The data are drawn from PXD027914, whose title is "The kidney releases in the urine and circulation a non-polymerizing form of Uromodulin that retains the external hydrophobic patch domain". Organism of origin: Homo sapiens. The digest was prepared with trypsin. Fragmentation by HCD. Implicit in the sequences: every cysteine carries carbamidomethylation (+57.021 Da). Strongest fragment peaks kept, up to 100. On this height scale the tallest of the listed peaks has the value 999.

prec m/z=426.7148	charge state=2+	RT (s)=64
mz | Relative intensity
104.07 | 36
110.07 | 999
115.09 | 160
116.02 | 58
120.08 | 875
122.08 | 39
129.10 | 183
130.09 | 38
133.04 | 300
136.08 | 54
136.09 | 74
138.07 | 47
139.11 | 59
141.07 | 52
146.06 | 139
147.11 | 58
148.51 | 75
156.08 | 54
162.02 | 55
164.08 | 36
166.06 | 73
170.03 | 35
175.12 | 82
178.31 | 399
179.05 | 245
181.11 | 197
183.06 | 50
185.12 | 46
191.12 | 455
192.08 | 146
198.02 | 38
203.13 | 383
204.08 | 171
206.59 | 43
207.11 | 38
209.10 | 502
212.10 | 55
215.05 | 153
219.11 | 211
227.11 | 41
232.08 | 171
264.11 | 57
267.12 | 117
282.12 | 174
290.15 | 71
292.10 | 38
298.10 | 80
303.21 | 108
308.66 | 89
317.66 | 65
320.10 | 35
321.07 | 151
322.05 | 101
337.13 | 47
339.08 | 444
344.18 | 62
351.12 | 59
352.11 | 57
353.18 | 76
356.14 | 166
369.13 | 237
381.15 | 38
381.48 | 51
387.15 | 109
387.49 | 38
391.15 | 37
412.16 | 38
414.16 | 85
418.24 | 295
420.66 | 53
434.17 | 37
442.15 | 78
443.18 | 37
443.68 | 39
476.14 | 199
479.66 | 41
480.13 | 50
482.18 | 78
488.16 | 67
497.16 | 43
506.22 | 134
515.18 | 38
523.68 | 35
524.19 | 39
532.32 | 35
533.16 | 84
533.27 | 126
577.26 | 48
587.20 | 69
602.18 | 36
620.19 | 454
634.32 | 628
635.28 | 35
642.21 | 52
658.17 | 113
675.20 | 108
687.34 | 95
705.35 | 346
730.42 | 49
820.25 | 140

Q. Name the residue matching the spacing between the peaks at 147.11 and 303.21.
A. Measured gap 156.10 versus residue mass 156.10: a match to arginine (R).

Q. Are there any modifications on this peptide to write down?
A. Nope.

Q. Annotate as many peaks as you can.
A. y1 147.11, y2 303.21, y3 418.24, y4 533.27, y5 634.32, y5^2 317.66, y6 705.35, y6^2 353.18, b2 219.11, y1-18 129.10, y1-17 130.09, y5-18^2 308.66, y6-18 687.34, y6-18^2 344.18, a2 191.12, imm(F) 120.08

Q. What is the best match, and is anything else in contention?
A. FATDDRK [99%]

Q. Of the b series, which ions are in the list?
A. b2.

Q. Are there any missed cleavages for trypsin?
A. The enzyme failed to cut after R6, giving a count of 1.

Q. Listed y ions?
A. y1, y2, y3, y4, y5 and y6.

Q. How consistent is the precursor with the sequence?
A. Error +1.5 ppm vs. calculated m/z 426.7141.